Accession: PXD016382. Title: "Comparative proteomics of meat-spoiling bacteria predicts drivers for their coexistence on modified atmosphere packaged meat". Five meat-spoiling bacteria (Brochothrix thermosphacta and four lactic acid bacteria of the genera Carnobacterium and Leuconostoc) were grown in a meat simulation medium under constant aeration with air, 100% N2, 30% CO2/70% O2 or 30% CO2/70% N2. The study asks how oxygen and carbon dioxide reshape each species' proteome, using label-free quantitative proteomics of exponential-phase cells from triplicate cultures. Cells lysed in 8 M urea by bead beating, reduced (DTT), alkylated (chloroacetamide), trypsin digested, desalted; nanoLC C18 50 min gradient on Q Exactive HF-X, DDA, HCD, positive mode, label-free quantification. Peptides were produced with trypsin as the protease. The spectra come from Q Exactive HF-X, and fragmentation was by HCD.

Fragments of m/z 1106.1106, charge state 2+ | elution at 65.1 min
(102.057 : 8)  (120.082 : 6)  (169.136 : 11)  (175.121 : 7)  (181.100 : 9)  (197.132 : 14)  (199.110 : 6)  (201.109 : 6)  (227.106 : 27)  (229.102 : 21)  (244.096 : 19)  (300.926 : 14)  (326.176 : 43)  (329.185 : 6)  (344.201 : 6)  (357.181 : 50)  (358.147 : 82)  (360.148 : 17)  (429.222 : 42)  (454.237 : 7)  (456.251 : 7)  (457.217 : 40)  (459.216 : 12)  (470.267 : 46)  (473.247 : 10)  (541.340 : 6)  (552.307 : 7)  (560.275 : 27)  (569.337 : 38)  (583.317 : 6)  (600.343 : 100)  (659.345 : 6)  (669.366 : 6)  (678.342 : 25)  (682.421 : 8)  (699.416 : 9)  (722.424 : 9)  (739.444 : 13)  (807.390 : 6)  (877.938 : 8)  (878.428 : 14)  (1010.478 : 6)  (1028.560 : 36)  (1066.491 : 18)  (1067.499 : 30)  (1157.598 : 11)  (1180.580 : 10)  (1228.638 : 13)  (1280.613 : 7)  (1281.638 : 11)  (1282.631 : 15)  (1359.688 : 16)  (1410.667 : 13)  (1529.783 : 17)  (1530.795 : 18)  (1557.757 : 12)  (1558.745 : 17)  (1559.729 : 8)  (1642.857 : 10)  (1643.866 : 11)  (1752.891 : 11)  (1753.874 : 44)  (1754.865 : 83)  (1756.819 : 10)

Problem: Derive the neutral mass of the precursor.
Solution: With 1.00728 as the proton mass, (m/z − 1.00728) × 2 = 2210.207 Da.

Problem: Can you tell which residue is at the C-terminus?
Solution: Lysine (K)

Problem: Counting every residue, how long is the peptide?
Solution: 20 residues in total.

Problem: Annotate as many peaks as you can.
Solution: 600.343 [y5], 699.416 [y6], 1028.560 [y9], 1157.598 [y10], 1228.638 [y11], 1359.688 [y12], 1529.783 [y14], 244.096 [b2], 357.181 [b3], 470.267 [b4], 569.337 [b5], 682.421 [b6], 739.444 [b7], 583.317 [y5-NH3], 552.307 [b5-NH3], 722.424 [b7-NH3], 329.185 [a3], 541.340 [a5], 429.222 [PTMV internal], 454.237 [PLNE internal], 102.057 [imm E], 1530.795 [y14 isotope]

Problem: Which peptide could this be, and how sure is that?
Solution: NELLVIGIMAEPTMVPLNEK [99%]